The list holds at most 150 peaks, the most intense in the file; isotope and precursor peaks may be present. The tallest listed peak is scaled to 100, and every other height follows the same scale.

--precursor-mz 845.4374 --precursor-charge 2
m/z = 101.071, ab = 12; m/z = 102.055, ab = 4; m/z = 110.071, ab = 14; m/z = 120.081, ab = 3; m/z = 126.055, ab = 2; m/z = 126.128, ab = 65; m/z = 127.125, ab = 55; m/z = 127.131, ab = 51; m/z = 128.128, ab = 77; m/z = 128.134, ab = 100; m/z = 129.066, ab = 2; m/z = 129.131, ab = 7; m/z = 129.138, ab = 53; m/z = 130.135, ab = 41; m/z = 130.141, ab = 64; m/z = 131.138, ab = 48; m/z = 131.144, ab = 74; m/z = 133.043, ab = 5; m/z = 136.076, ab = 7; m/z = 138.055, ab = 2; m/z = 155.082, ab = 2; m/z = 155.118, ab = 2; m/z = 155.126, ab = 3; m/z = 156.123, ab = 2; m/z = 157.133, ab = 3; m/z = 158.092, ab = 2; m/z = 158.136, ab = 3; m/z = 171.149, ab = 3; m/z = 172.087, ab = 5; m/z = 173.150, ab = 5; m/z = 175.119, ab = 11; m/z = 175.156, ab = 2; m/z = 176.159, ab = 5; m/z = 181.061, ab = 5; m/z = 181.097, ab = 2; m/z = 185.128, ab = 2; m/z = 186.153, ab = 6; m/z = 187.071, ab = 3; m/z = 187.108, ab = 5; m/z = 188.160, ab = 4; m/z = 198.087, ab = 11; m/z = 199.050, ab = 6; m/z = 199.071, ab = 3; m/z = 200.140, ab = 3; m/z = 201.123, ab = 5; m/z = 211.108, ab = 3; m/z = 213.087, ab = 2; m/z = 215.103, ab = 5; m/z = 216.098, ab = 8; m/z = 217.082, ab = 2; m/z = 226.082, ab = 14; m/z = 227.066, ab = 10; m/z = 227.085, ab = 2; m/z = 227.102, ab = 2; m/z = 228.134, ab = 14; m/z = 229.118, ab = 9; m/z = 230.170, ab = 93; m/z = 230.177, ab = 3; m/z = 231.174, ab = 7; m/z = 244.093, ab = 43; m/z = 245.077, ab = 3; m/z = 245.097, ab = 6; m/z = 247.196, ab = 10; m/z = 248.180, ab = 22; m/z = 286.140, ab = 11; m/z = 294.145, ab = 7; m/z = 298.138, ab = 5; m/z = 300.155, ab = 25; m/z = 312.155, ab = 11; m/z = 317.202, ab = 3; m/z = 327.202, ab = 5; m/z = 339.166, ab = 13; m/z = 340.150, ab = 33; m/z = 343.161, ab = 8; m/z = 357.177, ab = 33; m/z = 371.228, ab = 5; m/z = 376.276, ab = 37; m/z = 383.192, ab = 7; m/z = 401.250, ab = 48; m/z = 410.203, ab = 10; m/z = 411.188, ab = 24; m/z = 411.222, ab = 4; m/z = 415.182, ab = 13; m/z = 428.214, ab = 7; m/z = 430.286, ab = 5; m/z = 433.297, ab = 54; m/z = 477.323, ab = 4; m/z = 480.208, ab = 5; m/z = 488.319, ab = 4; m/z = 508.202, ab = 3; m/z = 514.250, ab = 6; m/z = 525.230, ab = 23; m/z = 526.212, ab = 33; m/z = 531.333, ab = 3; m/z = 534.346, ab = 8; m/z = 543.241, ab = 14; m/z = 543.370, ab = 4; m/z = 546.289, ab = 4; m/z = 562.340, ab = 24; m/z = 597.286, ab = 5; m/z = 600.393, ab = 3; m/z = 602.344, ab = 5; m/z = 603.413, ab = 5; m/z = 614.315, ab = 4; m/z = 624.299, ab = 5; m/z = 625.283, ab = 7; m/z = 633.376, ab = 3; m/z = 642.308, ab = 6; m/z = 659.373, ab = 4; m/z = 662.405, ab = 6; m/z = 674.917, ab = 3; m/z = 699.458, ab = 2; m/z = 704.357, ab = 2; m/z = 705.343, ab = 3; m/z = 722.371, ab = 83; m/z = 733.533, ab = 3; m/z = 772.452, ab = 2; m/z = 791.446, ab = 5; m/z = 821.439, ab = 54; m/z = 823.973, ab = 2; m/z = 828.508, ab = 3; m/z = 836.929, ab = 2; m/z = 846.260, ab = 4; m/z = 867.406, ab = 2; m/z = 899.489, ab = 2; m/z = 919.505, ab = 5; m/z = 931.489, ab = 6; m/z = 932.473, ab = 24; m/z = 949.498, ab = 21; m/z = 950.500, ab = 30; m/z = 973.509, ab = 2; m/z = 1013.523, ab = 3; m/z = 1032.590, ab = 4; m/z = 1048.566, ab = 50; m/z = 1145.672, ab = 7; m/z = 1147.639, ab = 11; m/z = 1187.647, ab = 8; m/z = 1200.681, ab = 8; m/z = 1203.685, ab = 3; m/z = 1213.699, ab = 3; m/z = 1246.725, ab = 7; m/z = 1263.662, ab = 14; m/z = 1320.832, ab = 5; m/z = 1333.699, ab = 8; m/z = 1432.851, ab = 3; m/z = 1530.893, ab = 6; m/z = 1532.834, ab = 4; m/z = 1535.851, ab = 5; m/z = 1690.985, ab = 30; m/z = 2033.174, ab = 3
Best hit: QDLADVVQVC[+57.0215]EGK[+229.1629]
Match confidence: 0.99
Competing matches: none found
Modifications: carbamidomethylation on C10 and a TMT 6/10/11-plex tag on K13 | Elemental formula: C68[13C]4H121N18[15N]O25S | Error: -0.2 ppm | Share of listed intensity explained: 76% | Bonds covered: 11 of 12 | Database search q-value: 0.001 | Protein match: Cytoplasmic dynein 1 heavy chain 1 (DYNC1H1, Q14204) | Position in protein: 4429-4441 | Taxon: Homo sapiens | Neutral mass: 1688.860 Da | Order not shown by the fragments: Q1-D2
Marked peaks:
a1+	101.071
imm. E	102.055
tag reporter	126.128
tag reporter	127.125
tag reporter	127.131
tag reporter	128.128
tag reporter	128.134
tag reporter	129.131
tag reporter	129.138
tag reporter	130.135
tag reporter	130.141
tag reporter	131.138
tag reporter	131.144
imm. C(cam)	133.043
internal LA-CO	157.133
internal LA	185.128
internal AD	187.071
internal DV-CO	187.108
internal VQ-CO	200.140
internal DL-CO	201.123
internal DV	215.103
a2+	216.098
b2-H2O+	226.082
b2-NH3+	227.066
b2-H2O+ isotope	227.085
internal VQ	228.134
internal DL	229.118
intact tag	230.170
intact tag isotope	231.174
b2+	244.093
b2+ isotope	245.097
internal ADV	286.140
internal DLA	300.155
internal VVQ	327.202
b3-H2O+	339.166
b3-NH3+	340.150
b3+	357.177
y1+	376.276
b4-H2O+	410.203
b4-NH3+	411.188
internal DLAD	415.182
b4+	428.214
y2+	433.297
b5-H2O+	525.230
b5-NH3+	526.212
b5+	543.241
y3+	562.340
a6+	614.315
b6-H2O+	624.299
b6-NH3+	625.283
b6+	642.308
y4-H2O+	704.357
y4-NH3+	705.343
y4+	722.371
y5+	821.439
prec-NH3++	836.929
y6-H2O+	931.489
y6-NH3+	932.473
y6+	949.498
b9-H2O+	950.500
y7+	1048.566
y8+	1147.639
y10+	1333.699

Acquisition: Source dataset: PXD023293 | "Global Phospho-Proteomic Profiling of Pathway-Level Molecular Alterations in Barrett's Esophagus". The sample originates from Homo sapiens. Conditions of this sample: material: esophageal biopsy; multiplexed: Barrett's esophagus, paired adjacent normal and non-Barrett's control biopsies. For digestion, trypsin was used. Run on Q Exactive HF-X. Peaks come from MaxQuant's processed lists, in which most multiply charged fragments are given as 1+.